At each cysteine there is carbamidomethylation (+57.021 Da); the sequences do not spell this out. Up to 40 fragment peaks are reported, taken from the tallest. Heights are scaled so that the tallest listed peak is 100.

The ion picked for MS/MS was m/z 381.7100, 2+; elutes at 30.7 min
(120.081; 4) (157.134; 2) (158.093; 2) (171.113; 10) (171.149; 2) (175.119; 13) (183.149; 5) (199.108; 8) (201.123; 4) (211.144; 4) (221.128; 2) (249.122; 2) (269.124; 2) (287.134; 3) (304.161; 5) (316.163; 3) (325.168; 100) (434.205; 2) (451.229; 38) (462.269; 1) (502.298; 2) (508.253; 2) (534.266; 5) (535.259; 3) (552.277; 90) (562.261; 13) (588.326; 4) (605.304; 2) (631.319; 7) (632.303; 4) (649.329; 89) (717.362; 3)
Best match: IPTFER
Est. probability: 0.99
Mods: none; Molecular formula: C35H55N9O10; Calculated monoisotopic mass: 761.4072 Da; Intensity explained: 91%; Cleavages seen: 5 of 5; Source protein: V-type proton ATPase 116 kDa subunit a 1 (ATP6V0A1, Q93050); Organism: Homo sapiens; Measured neutral mass: 761.405 Da; Order not fixed by the main ion series: none
Peak identities:
imm(F): 120.08
y1-NH3: 158.09
PT-CO internal: 171.11
y1: 175.12
a2: 183.15
PT internal: 199.11
b2: 211.14
TF-CO internal: 221.13
TF internal: 249.12
y2-NH3: 287.13
y2: 304.16
y5-H2O++: 316.16
y5++: 325.17
y3-NH3: 434.21
y3: 451.23
y4-H2O: 534.27
y4: 552.28
y5-H2O: 631.32
y5-NH3: 632.30
y5: 649.33

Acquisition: The biological source of the sample is Homo sapiens. Proteins were cut into peptides with trypsin. Fragmentation type: HCD.